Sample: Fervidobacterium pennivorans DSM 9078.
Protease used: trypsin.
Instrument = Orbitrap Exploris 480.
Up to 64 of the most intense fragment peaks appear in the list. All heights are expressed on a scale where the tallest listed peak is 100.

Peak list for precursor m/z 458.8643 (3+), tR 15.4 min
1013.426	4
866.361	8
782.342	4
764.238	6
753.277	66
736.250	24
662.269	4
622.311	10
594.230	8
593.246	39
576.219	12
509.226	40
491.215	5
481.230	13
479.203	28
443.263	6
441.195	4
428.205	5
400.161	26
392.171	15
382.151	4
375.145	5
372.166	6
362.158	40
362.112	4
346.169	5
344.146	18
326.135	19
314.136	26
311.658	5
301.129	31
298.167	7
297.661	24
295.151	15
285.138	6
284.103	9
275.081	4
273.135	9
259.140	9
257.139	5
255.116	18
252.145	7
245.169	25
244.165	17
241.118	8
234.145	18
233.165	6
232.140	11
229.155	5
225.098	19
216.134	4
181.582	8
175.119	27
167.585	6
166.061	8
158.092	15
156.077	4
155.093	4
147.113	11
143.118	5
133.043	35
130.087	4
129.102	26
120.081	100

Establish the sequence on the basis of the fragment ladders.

The precursor is at m/z 458.8643, its charge is 3+, and its neutral mass is 1373.571 Da.

Start at 19.018 (water plus a proton) and follow the y series from the C-terminus:
y1 175.119: +156.101 = R
y2 232.140: +57.021 = G
y3 392.171: +160.031 = C(+57.02)
y4 479.203: +87.032 = S
y5 593.246: +114.043 = N
y6 753.277: +160.031 = C(+57.02)
y7 866.361: +113.084 = L/I
y8 1013.426: +147.065 = F
MH+ minus the last y ion: 361.15 = a stretch that the mass alone does not identify

The b ladder begins at 1.007 (a proton) and is read from the N-terminus:
b2 225.098: +224.091 = a gap (could be H + S, in either order)
b3 362.158: +137.060 = H
b4 509.226: +147.068 = F
b5 622.311: +113.085 = L/I
b6 782.342: +160.031 = C(+57.02)

So far the sequence reads [224.091]HFLC[Carbamidomethyl]NSC[Carbamidomethyl]GR, with masses in place of the unread parts. Mass does not tell L from I, so L stands for either.

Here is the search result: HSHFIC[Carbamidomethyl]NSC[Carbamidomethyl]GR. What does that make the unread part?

224.091 = HS (calculated 224.091)
Total: 1373.572 Da calculated, 1373.571 Da from the precursor.

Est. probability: 99%
Annotation: 120.081 (Imm-F), 753.277 (y6), 509.226 (b4), 362.158 (b3), 593.246 (y5), 133.043 (Imm-C(cam)), 479.203 (y4), 175.119 (y1), 736.250 (y6-NH3), 225.098 (b2), 255.116 (b4^2+), 344.146 (b3-H2O), 158.092 (y1-NH3), 392.171 (y3), 481.230 (a4), 576.219 (y5-NH3), 232.140 (y2), 622.311 (b5), 866.361 (y7), 181.582 (b3^2+), 372.166 (int. SHF), 491.215 (b4-H2O), 311.658 (b5^2+), 375.145 (y3-NH3), 275.081 (int. C[Carbamidomethyl]N), 1013.426 (y8), 362.112 (int. C[Carbamidomethyl]NS), 782.342 (b6)